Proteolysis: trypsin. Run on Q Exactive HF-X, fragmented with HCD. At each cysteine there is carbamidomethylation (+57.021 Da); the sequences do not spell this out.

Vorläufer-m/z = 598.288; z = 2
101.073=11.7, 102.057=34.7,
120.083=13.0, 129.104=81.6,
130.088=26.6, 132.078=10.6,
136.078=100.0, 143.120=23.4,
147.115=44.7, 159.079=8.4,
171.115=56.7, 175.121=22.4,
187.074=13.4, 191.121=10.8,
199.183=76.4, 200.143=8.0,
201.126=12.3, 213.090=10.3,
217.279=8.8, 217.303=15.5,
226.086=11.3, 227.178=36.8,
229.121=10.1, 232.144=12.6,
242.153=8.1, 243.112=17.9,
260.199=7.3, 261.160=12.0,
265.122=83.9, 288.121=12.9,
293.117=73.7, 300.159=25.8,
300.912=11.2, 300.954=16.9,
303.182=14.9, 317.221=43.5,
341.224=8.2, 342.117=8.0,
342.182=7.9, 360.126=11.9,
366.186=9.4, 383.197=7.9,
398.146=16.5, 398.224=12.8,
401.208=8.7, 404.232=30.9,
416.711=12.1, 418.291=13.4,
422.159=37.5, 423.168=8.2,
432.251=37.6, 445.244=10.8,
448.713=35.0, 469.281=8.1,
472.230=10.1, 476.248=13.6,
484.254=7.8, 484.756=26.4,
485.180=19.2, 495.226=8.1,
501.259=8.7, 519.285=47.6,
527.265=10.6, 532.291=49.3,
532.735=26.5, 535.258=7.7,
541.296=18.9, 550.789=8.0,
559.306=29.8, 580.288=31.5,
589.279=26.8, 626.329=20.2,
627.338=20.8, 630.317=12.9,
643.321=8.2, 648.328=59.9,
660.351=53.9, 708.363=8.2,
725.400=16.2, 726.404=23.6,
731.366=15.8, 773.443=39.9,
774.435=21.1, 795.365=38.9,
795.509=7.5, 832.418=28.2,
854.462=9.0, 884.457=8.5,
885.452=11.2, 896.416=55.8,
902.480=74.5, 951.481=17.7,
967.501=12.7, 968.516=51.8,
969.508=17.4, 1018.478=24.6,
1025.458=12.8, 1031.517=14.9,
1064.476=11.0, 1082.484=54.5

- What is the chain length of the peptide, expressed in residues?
  It has 11 residues.

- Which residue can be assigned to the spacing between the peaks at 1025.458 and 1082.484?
  The observed gap, 57.026, agrees with the residue mass of glycine (G), 57.021.

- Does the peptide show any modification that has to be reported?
  Affirmative: oxidation on M5 and deamidation on N8.

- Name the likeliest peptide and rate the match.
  {"LGETM(+15.99)ESN(+0.98)GLK": "99%"}

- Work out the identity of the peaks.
  102.057,imm E
129.104,y1-H2O
130.088,y1-NH3
143.120,a2
147.115,y1
171.115,b2
260.199,y2
288.121,internal GET
300.159,b3
317.221,y3
383.197,b4-H2O
401.208,b4
416.711,y8-CH4SO++
432.251,y4
448.713,y8++
519.285,y5
532.735,y10-H2O++
589.279,prec-H2O++
630.317,y6-H2O
648.328,y6
731.366,y7-CH4SO
795.365,y7
832.418,y8-CH4SO
896.416,y8
1018.478,y10-CH4SO
1025.458,y9
1064.476,y10-H2O
1082.484,y10

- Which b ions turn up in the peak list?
  b2, b3 and b4.